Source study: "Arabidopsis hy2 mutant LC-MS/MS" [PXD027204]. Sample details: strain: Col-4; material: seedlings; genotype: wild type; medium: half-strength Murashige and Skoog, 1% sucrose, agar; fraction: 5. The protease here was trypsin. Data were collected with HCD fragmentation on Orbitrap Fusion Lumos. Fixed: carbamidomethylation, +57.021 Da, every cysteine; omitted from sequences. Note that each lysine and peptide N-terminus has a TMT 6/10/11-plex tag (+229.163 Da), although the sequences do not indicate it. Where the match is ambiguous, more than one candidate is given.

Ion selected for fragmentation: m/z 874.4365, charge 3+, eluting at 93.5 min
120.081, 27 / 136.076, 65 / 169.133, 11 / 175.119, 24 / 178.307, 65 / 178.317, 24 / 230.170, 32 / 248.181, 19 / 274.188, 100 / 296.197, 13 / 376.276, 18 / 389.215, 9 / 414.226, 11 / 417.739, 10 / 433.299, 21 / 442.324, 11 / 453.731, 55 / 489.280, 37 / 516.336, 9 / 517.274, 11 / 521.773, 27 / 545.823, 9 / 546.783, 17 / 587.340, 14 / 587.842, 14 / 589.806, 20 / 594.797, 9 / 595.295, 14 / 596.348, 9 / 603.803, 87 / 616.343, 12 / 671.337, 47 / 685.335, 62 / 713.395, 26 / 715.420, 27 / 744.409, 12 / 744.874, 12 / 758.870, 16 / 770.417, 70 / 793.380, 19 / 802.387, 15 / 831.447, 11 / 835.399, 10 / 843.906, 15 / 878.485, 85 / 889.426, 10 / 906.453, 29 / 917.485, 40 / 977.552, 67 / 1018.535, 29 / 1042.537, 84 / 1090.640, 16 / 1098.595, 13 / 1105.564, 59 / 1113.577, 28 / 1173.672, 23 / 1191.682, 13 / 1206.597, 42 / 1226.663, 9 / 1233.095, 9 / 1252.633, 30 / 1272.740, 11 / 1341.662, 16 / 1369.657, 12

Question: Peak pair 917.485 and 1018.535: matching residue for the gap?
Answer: Here the gap is 101.050, a match for threonine (T) with its residue mass of 101.048.

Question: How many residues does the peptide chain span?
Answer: It contains 20 residues.

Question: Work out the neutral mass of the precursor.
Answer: Evaluating 3 × (m/z − 1.00728) gives 2620.288 Da.

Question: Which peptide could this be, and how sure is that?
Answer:
- FREEDVSNYFSTFGPVQDVR - 99%

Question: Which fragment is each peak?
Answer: y_2 (274.188), b_8++ (603.803), y_7 (770.417), imm(Y) (136.076), b_9++ (685.335), y_10 (1105.564), b_5++ (453.731), b_8 (1206.597), y_8 (917.485), tag ion (230.170), y_11 (1252.633), b_5 (906.453), y_9 (1018.535), imm(F) (120.081), y_6 (713.395), y_1 (175.119), b_11-H2O++ (793.380), b_7++ (546.783), b_10++ (758.870), a_9 (1341.662), b_12-H2O++ (843.906), b_11++ (802.387), b_8-NH3++ (595.295), y_5 (616.343), b_9 (1369.657), y_4 (517.274), b_5-NH3 (889.426), b_8-H2O++ (594.797), y_3 (389.215)

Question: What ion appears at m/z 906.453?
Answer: m/z 906.453 corresponds to b_5, i.e. the first 5 residues (FREED), charge 1+.

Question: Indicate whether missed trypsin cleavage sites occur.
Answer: Yes, 1; the enzyme did not cut after R2.

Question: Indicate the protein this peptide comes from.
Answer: Zinc finger CCCH domain-containing protein 46 (At3g51950, Q9SV09), residues 270 to 289; it is shared, with other genes numbering 2.